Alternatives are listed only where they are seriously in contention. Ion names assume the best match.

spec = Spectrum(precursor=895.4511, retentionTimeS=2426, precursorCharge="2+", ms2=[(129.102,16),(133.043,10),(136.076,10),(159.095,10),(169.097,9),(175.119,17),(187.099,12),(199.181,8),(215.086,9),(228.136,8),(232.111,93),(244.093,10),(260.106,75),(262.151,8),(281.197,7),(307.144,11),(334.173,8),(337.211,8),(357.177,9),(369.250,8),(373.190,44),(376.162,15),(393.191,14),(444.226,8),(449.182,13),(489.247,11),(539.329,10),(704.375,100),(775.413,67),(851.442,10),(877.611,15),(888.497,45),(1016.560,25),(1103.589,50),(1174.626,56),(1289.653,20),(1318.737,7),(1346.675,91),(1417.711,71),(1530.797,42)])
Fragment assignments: 133.043 a1 | 169.097 int. AP | 175.119 y1 | 232.111 a2 | 244.093 int. AGD | 260.106 b2 | 262.151 y2 | 357.177 int. LAGD | 373.190 b3 | 376.162 y3-NH3 | 393.191 y3 | 444.226 b4 | 489.247 y4-NH3 | 704.375 y6 | 775.413 y7 | 888.497 y8 | 1016.560 y9 | 1103.589 y10 | 1174.626 y11 | 1289.653 y12 | 1346.675 y13 | 1417.711 y14 | 1530.797 y15
Likeliest peptide: C(cam)VLAGDASQLAPTIMSR
Confidence: 0.99
Alternatives: -
Calculated mass: 1788.8862 Da | Bonds covered: 13 of 16 | Protein match: Helicase ATP-binding domain-containing protein (LOC112282469, A0A2K1KLE9)

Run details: Sample details: organism: Physcomitrella patens. Enzyme used for proteolysis: trypsin. What were the spectra measured on? Q Exactive.